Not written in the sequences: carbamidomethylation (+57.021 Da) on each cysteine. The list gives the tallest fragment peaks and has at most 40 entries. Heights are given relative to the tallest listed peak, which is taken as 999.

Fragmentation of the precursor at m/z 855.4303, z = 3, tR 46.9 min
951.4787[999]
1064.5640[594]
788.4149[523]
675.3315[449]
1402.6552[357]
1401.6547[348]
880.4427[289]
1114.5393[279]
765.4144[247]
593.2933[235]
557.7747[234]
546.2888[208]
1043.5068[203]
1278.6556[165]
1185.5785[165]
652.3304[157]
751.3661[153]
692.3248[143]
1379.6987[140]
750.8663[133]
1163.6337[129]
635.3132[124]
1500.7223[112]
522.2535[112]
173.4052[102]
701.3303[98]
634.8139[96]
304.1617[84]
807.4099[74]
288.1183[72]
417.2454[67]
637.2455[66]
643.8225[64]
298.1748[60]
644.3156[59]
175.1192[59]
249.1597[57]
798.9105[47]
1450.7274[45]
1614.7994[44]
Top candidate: PLSPEQIDYAATDVLYLEELER
Assignment confidence: high
Chemical formula: C115H178N26O40; Error: -0.1 ppm; Explained intensity: 75%; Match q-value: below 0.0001; Species: Ferrimicrobium acidiphilum; Observed mass: 2563.269 Da
Labelled peaks:
y1 175.1192
y2 304.1617
y3 417.2454
y4 546.2888
y5 675.3315
y6 788.4149
y7 951.4787
y8 1064.5640
y9 1163.6337
y10 1278.6556
y11 1379.6987
b3 298.1748
b6 652.3304
b7 765.4144
b8 880.4427
b9 1043.5068
b10 1114.5393
b11 1185.5785
b13 1401.6547
b14 1500.7223
internal-ATD 288.1183
b13 M+1 1402.6552

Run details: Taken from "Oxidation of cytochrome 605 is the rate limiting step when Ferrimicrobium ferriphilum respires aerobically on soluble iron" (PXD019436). Sample: Ferrimicrobium acidiphilum DSM 19497. Conditions of this sample: strain: DSM 19497; material: cells. The protease used was trypsin. The mass spectrometer used was Orbitrap Fusion, with HCD as the fragmentation method.